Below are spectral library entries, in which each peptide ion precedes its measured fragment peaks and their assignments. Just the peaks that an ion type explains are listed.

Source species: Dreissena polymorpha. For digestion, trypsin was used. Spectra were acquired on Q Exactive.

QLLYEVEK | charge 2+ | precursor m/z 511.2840
(72.081 26.7) Imm-V
(84.045 9.2) Imm-E-H2O
(84.081 26.4) Imm-K-NH3
(86.097 100.0) Imm-L/I
(102.055 10.1) Imm-E
(129.102 45.9) y1-H2O
(130.087 9.6) y1-NH3
(136.076 20.0) Imm-Y
(147.113 21.5) y1
(214.155 8.5) a2
(224.140 8.3) b2-H2O
(258.145 22.0) y2-H2O
(276.156 22.5) y2
(375.227 8.1) y3
(502.276 10.9) precursor-H2O++
(504.266 11.5) y4
(629.329 6.8) b5-H2O
(667.331 15.2) y5
(780.412 11.2) y6
Match confidence: 99%

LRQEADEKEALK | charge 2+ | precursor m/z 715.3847
(129.102 100.0) y1-H2O
(130.086 14.2) y1-NH3
(147.113 60.2) y1
(253.165 12.6) b2-NH3
(260.196 40.2) y2
(331.234 25.4) y3
(527.287 14.3) b4
(541.268 46.0) b9-H2O++
(550.275 42.2) b9++
(585.789 56.7) b10++
(642.325 14.6) b11++
(706.875 44.1) precursor-NH3++
(713.355 80.7) b6
(842.402 62.8) b7
(970.490 16.8) b8
(1099.544 23.3) b9
(1170.577 16.2) b10
Match confidence: 99%

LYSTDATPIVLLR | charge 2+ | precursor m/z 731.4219
(136.076 100.0) Imm-Y
(175.119 32.8) y1
(211.144 5.3) PI internal
(249.160 85.0) a2
(251.102 7.6) YS internal
(277.154 26.9) b2
(288.203 6.2) y2
(401.287 8.9) y3
(500.357 6.5) y4
(710.492 74.6) y6
(811.542 27.0) y7
(882.578 37.6) y8
(997.607 34.3) y9
(1098.650 27.1) y10
(1167.672 7.1) y11-H2O
(1185.683 77.2) y11
Match confidence: 99%

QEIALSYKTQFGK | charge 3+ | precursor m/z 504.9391
(120.081 31.3) Imm-F
(129.102 100.0) y1-H2O
(130.086 17.8) y1-NH3
(136.075 64.8) Imm-Y
(147.113 34.0) y1
(204.134 18.0) y2
(240.098 14.9) b2-H2O
(351.201 14.4) y3
(354.165 17.0) b3-NH3
(424.218 20.9) b4-H2O
(479.753 21.8) y8++
(536.295 12.5) y9++
(580.308 33.8) y5
(708.403 23.7) y6
(958.499 23.5) y8
Match confidence: 99%

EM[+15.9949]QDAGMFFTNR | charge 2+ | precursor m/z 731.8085
(101.072 15.2) Imm-Q
(102.055 7.3) a1
(120.081 12.2) Imm-F
(158.092 8.4) y1-NH3
(175.119 26.5) y1
(213.087 20.5) b2-CH4SO
(244.092 26.1) QD internal
(259.075 57.7) b2-H2O
(272.134 10.1) y2-NH3
(276.100 10.3) M[+15.9949]Q internal
(277.085 14.2) b2
(289.161 14.1) y2
(373.182 7.1) y3-NH3
(387.133 21.1) b3-H2O
(390.210 38.2) y3
(502.161 31.7) b4-H2O
(537.278 47.6) y4
(573.198 8.7) b5-H2O
(584.761 9.6) y10-H2O++
(630.221 20.3) b6-H2O
(684.346 57.7) y5
(815.386 26.2) y6
(872.408 100.0) y7
(943.445 76.2) y8
(1058.469 50.9) y9
(1168.512 7.6) y10-H2O
(1169.504 20.6) y10-NH3
(1186.532 41.5) y10
Match confidence: 99%